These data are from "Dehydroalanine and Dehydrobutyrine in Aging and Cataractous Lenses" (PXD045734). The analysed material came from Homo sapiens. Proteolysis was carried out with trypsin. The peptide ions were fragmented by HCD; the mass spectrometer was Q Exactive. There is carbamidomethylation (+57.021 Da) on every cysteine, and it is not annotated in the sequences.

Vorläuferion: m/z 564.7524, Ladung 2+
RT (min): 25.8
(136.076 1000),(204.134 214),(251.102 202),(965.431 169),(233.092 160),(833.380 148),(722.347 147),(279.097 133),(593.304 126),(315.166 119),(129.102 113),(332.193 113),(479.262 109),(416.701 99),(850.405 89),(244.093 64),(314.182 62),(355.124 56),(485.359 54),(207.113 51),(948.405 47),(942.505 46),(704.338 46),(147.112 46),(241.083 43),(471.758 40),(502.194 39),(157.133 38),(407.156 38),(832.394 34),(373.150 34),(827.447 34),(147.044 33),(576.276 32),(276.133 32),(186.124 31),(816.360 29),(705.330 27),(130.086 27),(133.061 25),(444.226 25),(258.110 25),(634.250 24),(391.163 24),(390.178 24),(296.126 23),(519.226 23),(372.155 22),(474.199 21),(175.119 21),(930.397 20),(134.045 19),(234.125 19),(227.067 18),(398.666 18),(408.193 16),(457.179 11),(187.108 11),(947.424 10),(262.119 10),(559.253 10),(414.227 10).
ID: YDQENFQGK (prob. 0.99)
Precursor error: +1.7 ppm
Explained intensity: 78%
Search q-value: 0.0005
Organism: Homo sapiens
Specificity: one end was not made by the enzyme
Residues whose order the peaks leave open: none
Fragment matches: 136.08: Imm-Y; 204.13: y2; 251.10: a2; 965.43: y8; 833.38: y7-NH3; 722.35: y6; 279.10: b2; 593.30: y5; 315.17: y3-NH3; 129.10: y1-H2O; 332.19: y3; 479.26: y4; 416.70: y7-H2O²⁺; 850.41: y7; 244.09: int DQ; 314.18: y3-H2O; 948.41: y8-NH3; 704.34: y6-H2O; 147.11: y1; 407.16: b3; 832.39: y7-H2O; 373.15: int ENF-H2O; 576.28: y5-NH3; 276.13: int FQ; 186.12: y2-H2O; 130.09: y1-NH3; 258.11: int QE; 391.16: int ENF; 390.18: int NFQ; 234.13: int NF-CO; 187.11: y2-NH3; 947.42: y8-H2O; 262.12: int NF